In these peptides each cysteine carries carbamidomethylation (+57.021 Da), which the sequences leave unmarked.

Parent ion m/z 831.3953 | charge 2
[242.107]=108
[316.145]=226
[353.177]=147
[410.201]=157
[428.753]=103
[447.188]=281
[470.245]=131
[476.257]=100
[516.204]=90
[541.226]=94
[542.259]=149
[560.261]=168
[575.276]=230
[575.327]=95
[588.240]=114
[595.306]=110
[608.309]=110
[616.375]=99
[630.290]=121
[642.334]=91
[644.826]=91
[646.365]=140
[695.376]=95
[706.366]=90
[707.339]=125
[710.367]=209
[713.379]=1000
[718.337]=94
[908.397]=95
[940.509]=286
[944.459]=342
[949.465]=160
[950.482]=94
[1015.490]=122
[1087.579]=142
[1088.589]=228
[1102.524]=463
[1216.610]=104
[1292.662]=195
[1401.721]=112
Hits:
1. SLDMISAPLHQVMGY	strong, 90%
Modifications: none
Monoisotopic mass: 1660.7953 Da
Error: -11.6 ppm
Intensity explained: 33%
Backbone bonds with an ion: 6 of 14
Identified fragments:
ion	m/z
y(10)	1102.524
y(8)	944.459
b(4)	447.188
b(3)	316.145
b(12)	1292.662
b(5)-H2O	542.259
y(9)	1015.490
y(11)²⁺	608.309
internal-PLHQ	476.257
internal-PLHQV	575.327
b(7)	718.337
internal-PLHQVM	706.366

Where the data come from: Sample conditions: organism: Macaca fascicularis; material: sperm. The protease used was trypsin. Instrument of acquisition: timsTOF Pro.